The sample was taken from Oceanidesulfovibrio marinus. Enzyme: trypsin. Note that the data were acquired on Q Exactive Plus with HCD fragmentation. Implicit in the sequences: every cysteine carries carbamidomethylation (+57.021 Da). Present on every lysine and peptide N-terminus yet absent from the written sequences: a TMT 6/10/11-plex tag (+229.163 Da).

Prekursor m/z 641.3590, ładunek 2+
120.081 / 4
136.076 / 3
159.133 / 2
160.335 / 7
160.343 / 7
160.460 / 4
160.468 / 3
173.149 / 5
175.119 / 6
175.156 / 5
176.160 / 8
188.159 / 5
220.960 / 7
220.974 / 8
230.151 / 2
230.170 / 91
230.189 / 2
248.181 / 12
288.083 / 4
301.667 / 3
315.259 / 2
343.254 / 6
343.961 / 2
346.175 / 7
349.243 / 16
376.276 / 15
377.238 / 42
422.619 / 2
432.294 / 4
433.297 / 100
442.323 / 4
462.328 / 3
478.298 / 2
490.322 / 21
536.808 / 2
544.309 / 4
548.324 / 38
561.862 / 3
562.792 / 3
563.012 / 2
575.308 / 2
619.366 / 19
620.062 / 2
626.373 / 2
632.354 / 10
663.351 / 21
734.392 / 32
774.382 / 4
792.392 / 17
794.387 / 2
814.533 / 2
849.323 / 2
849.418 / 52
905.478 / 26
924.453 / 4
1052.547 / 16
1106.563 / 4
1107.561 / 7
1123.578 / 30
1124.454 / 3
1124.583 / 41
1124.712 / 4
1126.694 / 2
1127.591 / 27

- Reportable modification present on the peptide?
  Yes, the following: deamidation on N5.

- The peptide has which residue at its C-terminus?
  Lysine (K)

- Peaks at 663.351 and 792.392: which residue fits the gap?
  The spacing comes out at 129.041. That corresponds to glutamate (E), residue mass 129.043.

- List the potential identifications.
  FLEDN(+0.98)GK (99%)

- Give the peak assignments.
  120.081 is immonium F; 230.170 is tag ion; 288.083 is internal DN(+0.98)G; 349.243 is a1+; 376.276 is y1+; 377.238 is b1+; 433.297 is y2+; 462.328 is a2+; 490.322 is b2+; 548.324 is y3+; 619.366 is b3+; 632.354 is precursor-H2O++; 663.351 is y4+; 734.392 is b4+; 774.382 is y5-H2O+; 792.392 is y5+; 849.418 is b5+; 905.478 is y6+

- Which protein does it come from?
  Uncharacterized protein (DQK91_10590, A0A6P1ZGX4), residues 165 to 171.

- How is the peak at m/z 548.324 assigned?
  The identity of the m/z 548.324 peak is y3+: the last 3 residues (NGK), charge 1+.

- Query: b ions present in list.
  b1, b2, b3, b4 and b5.

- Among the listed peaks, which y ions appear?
  y1, y2, y3, y4, y5 and y6.